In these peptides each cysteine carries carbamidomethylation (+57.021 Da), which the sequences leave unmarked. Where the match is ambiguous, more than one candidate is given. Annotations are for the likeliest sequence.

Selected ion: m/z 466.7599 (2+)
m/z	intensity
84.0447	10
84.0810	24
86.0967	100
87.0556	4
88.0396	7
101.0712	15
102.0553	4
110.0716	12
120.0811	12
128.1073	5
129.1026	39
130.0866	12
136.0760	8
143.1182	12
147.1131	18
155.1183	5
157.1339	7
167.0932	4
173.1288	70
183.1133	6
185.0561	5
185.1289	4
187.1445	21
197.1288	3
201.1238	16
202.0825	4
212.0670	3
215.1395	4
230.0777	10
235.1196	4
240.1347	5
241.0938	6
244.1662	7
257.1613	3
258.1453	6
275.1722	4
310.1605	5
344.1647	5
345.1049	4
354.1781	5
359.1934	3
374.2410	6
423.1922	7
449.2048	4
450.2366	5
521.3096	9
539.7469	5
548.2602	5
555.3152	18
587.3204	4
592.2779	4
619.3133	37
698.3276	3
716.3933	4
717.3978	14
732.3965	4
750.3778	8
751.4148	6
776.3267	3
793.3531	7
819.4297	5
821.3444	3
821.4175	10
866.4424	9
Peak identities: 86.10 -> imm L/I, 173.13 -> a2, 129.10 -> y1-H2O, 619.31 -> y5, 84.08 -> imm K-NH3, 555.32 -> y5-CH4SO, 147.11 -> y1, 201.12 -> b2, 130.09 -> y1-NH3, 84.04 -> imm E-H2O, 423.19 -> y3, 258.15 -> y2-H2O, 183.11 -> b2-H2O, 819.43 -> y7, 310.16 -> y5^2, 344.16 -> internal PVM[+15.9949], 732.40 -> y6, 102.06 -> imm E, 197.13 -> internal PV, 359.19 -> y3-CH4SO
Possible peptides: {"LSIPVM[+15.9949]EK": "secure"}
Modified residues: oxidation on M6
Elemental formula: C41H73N9O13S
Backbone bonds with an ion: 5 of 7
Neutral mass: 931.505 Da

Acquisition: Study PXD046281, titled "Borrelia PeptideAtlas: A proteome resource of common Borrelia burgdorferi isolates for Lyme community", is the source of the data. Sample: Borreliella burgdorferi. Sample details: run type: fraction series; strain: B31-5A4; extract: total proteome, high pH reversed-phase fractionation; fraction: fraction 14.